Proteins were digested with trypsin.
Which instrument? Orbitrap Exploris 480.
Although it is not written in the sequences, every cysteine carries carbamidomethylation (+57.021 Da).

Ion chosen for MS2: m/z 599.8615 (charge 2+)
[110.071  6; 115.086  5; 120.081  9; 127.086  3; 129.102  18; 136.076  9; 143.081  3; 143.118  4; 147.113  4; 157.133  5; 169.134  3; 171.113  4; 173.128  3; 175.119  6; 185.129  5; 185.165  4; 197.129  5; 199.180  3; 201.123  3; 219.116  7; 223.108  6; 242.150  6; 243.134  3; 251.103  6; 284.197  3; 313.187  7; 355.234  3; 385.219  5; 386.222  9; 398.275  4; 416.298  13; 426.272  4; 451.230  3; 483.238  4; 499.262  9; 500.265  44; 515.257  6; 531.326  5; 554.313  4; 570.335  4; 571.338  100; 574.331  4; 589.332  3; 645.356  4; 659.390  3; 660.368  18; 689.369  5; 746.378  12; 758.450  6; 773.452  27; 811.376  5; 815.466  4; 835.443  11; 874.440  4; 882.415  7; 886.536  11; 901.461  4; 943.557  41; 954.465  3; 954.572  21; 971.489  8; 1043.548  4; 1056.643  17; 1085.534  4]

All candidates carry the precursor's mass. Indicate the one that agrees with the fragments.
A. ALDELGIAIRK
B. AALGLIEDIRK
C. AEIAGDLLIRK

AALGLIEDIRK, option B.

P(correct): 99%
Labelled peaks:
y8 943.557
y6 773.452
y1-H2O 129.102
y5 660.368
y9 1056.643
y3 416.298
y7 886.536
b4 313.187
internal-ALG 242.150
a2 115.086
internal-DIR 385.219
y4 531.326
y1 147.113
a5 398.275
b5 426.272
b2 143.081
internal-ALGL 355.234
internal-LGL 284.197